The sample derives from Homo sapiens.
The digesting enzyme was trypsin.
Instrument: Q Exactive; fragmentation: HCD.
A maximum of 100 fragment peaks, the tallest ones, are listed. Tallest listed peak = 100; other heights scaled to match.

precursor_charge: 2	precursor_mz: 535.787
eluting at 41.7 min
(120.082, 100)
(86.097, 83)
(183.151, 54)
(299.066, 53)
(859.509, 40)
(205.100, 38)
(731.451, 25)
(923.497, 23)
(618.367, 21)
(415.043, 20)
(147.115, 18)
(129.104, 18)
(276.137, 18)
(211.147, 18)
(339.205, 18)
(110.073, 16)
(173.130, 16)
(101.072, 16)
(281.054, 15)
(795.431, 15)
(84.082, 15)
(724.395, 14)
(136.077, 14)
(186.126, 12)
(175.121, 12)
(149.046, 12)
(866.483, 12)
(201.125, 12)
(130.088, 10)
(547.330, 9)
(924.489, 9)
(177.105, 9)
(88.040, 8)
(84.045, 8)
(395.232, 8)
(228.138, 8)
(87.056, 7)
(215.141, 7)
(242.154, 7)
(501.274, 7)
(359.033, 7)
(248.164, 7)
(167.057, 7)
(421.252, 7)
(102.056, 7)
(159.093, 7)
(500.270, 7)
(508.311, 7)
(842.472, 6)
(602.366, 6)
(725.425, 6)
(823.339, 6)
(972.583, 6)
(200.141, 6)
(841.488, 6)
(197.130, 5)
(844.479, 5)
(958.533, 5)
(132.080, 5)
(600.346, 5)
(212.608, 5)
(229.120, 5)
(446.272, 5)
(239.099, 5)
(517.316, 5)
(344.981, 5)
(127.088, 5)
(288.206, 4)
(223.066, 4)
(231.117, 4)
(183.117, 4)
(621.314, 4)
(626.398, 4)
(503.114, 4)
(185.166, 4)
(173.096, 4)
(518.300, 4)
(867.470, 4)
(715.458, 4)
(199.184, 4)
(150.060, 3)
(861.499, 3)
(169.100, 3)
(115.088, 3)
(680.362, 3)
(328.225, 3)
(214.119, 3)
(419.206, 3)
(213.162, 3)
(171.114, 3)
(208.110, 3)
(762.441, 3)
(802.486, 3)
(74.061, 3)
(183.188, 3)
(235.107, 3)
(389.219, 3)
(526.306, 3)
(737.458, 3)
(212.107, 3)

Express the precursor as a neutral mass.
Result 1069.559 Da; calc: (m/z − 1.00728) × 2.

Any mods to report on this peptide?
No, there is none to report.

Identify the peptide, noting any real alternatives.
FGAASELFTK [99%]

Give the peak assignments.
{"imm. T": 74.061, "imm. E-H2O": 84.045, "imm. K-NH3": 84.082, "imm. L/I": 86.097, "imm. E": 102.056, "imm. F": 120.082, "y_1-H2O": 129.104, "y_1-NH3": 130.088, "y_1": 147.115, "a_2": 177.105, "b_2": 205.100, "y_2": 248.164, "b_3": 276.137, "y_7-H2O++": 389.219, "y_3": 395.232, "y_6": 724.395, "y_7": 795.431, "y_9": 923.497}

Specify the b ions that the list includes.
b2 and b3.